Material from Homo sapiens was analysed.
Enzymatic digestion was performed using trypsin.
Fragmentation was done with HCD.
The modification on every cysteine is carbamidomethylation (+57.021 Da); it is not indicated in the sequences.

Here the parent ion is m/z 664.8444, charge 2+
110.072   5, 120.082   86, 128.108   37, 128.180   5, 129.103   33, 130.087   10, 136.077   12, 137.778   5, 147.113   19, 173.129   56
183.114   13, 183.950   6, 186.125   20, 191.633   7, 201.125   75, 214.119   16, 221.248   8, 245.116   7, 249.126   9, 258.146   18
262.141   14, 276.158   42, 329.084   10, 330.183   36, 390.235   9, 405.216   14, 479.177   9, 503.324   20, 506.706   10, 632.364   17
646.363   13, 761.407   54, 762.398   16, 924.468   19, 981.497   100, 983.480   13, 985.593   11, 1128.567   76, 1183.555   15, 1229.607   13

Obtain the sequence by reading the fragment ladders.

The precursor appears at m/z 664.8444 with charge 2+; its neutral mass is 1327.674 Da.

y ladder as read from the C-terminus, with water plus a proton (19.018) as the base:
y1 147.113: +128.095 = K
y2 262.141: +115.028 = D
y3 390.235: +128.094 = K
y4 503.324: +113.089 = L/I
y5 632.364: +129.040 = E
y6 761.407: +129.043 = E
y7 924.468: +163.061 = Y
y8 981.497: +57.029 = G
y9 1128.567: +147.070 = F
y10 1229.607: +101.040 = T
How far from the last y ion to MH+? 99.07 = V

Here is the b series, read from the N-terminus and starting from a proton (1.007):
b2 201.125: +200.118 = a gap (could be L/I + S, or T + V, in either order)
b4 405.216: +204.091 = a gap (could be F + G, in either order)

Peptide matched to the spectrum: VTFGYEELKDK, computed mass 1327.666 Da. The steps do not tell L from I, so the letters chosen there are not shown by the ladders.

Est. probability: 99%
Assignments: immonium F at 120.082; y1-H2O+ at 129.103; y1-NH3+ at 130.087; immonium Y at 136.077; y1+ at 147.113; a2+ at 173.129; b2-H2O+ at 183.114; b2+ at 201.125; y2-NH3+ at 245.116; int(TF) at 249.126; y2+ at 262.141; b3-H2O+ at 330.183; y3+ at 390.235; b4+ at 405.216; int(GYEE) at 479.177; y4+ at 503.324; y5+ at 632.364; y6+ at 761.407; y7+ at 924.468; y8+ at 981.497; y9+ at 1128.567; y10+ at 1229.607